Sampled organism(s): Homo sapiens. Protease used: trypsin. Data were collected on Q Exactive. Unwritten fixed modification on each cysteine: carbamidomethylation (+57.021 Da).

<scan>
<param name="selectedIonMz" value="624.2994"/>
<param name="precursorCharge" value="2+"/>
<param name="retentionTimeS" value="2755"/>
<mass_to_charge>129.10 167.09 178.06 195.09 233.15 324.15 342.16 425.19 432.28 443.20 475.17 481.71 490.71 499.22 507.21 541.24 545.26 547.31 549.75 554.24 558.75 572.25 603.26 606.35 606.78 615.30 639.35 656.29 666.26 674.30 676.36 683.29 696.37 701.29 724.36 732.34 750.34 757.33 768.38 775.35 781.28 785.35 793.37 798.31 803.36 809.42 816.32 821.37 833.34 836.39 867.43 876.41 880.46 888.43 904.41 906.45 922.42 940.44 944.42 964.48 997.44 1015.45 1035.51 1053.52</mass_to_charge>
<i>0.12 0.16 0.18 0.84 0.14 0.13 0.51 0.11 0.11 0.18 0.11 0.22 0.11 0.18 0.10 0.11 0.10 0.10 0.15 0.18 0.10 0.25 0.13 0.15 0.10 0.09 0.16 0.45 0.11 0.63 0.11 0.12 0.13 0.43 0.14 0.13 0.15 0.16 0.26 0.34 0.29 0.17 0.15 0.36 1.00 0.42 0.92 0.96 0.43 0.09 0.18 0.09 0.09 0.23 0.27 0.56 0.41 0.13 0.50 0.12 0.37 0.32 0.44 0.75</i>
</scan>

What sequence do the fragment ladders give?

The precursor ion at m/z 624.2994 carries charge 2+, so its neutral mass is 1246.584 Da.

In the y series, reading runs from the C-terminus and begins at water plus a proton (19.018):
y2 233.15: +214.13 = a gap that fits L/I + T (order open)
y4 432.28: +199.13 = a gap that fits A + K (order open)
y5 547.31: +115.03 = D
y6 676.36: +129.05 = E
y8 906.45: +230.09 = a gap that fits E + T, or M + V (order open)
y9 1053.52: +147.07 = F
From the last y ion up to MH+: 194.07 = a gap that fits G + H (order open)

b series (read from the N-terminus; start 1.007, a proton):
b2 195.09: +194.08 = a gap that fits G + H (order open)
b3 342.16: +147.07 = F
b4 443.20: +101.04 = T
b5 572.25: +129.05 = E
b6 701.29: +129.04 = E
b7 816.32: +115.03 = D
b8 944.42: +128.10 = K
b9 1015.45: +71.03 = A
Gap between the last b ion and the whole peptide (MH+, less water): 214.13 = a gap that fits L/I + T (order open)

Together the steps give {194.08}FTEEDKA{214.13}, with each open stretch written as its mass.

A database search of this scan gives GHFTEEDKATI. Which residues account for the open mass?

194.08 Da is GH, whose residues add up to 194.080.
214.13 Da is TI, whose residues add up to 214.132.
Its calculated mass is 1246.583 Da, and the precursor gives 1246.584.

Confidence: 0.99
Peak identities: 167.09 [a2], 195.09 [b2], 233.15 [y2], 324.15 [b3-H2O], 342.16 [b3], 425.19 [b4-H2O], 432.28 [y4], 443.20 [b4], 475.17 [internal TEED], 499.22 [b9-H2O^2+], 547.31 [y5], 549.75 [b10-H2O^2+], 554.24 [b5-H2O], 558.75 [b10^2+], 572.25 [b5], 615.30 [p-H2O^2+], 676.36 [y6], 683.29 [b6-H2O], 701.29 [b6], 798.31 [b7-H2O], 816.32 [b7], 888.43 [y8-H2O], 906.45 [y8], 944.42 [b8], 997.44 [b9-H2O], 1015.45 [b9], 1035.51 [y9-H2O], 1053.52 [y9]